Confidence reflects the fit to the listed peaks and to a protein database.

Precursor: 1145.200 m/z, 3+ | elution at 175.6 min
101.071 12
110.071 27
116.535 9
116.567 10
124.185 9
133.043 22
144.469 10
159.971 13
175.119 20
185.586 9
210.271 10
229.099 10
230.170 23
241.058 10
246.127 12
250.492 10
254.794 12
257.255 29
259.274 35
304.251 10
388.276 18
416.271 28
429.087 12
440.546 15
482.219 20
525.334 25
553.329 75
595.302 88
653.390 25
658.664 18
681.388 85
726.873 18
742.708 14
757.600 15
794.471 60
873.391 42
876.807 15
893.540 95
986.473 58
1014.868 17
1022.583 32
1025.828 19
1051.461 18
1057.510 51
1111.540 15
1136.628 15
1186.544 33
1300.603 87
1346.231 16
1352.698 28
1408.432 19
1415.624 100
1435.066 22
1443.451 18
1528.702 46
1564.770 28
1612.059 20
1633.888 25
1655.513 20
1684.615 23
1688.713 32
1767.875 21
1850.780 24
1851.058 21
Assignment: (+229.16)-SVHQLVENTDETYC(+57.02)IDNEALYDIC(+57.02)FR
P(correct): 99%
PTMs: a TMT 6/10/11-plex tag on the N-terminus, carbamidomethylation on C14 and carbamidomethylation on C24
Cleavage: one end was not made by the enzyme
Annotation: 1415.624 -> y11; 893.540 -> b6; 595.302 -> y4; 1300.603 -> y10; 681.388 -> b4; 553.329 -> b3; 794.471 -> b5; 986.473 -> y7; 1057.510 -> y8; 1528.702 -> y12; 873.391 -> y6; 1022.583 -> b7; 416.271 -> b2; 1352.698 -> b10; 1564.770 -> b12-H2O; 110.071 -> immonium H; 653.390 -> a4; 525.334 -> a3; 230.170 -> whole tag; 133.043 -> immonium C(cam); 175.119 -> y1; 482.219 -> y3; 388.276 -> a2; 1136.628 -> b8; 101.071 -> immonium Q

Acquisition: The sample was taken from Mytilus galloprovincialis. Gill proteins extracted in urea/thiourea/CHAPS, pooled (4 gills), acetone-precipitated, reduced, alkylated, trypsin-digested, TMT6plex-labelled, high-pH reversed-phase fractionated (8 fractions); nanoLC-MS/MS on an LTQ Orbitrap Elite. Experimental condition: run type: fraction series; material: gills; mixed conditions: control, solvent control (acetone) and TDCPP 10 µg/L at 7 and 28 days; extract: high pH reversed-phase peptide fraction; fraction: fraction 5. Digestion was done with trypsin. Instrument used: LTQ Orbitrap Elite.